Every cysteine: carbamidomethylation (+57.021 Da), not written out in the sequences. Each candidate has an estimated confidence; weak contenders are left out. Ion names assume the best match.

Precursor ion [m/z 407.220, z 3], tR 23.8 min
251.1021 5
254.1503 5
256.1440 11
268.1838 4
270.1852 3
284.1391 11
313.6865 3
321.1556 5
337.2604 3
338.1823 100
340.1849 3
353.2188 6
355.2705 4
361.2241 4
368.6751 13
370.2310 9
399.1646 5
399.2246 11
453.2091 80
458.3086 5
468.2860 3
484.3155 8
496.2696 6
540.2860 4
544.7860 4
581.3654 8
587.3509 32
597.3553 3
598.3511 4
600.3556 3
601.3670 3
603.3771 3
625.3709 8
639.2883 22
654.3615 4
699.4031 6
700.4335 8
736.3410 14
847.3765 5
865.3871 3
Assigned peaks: internal PW-CO (256.1440), internal PW (284.1391), y2-NH3 (321.1556), b3-H2O (337.2604), y2 (338.1823), internal IEP (340.1849), b3 (355.2705), y5²⁺ (368.6751), internal PWD (399.1646), y3 (453.2091), b4 (484.3155), b5 (581.3654), y4 (639.2883), y5 (736.3410), y6-H2O (847.3765), y6 (865.3871)
Ranked matches:
* LKIEPWDYR 99%
Modifications: none | Elemental formula: C58H86N14O15 | Explained intensity: 67% | Cleavages seen: 5 of 8 | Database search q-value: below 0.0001 | From protein: Peptidyl-dipeptidase Dcp (dcp, Q1DA16) | Position in protein: 374-382 | Organism: Myxococcus xanthus | Measured neutral mass: 1218.638 Da | Residues the ladder does not order: L1-I3, Y8-R9

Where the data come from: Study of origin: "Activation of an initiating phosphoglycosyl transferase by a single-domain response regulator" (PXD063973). The origin of the sample is Myxococcus xanthus DK 1622. Conditions of this sample: strain: DK1622 background; material: cells. Proteolysis: trypsin. Instrument used: Orbitrap Exploris 480. Fragmentation used: HCD.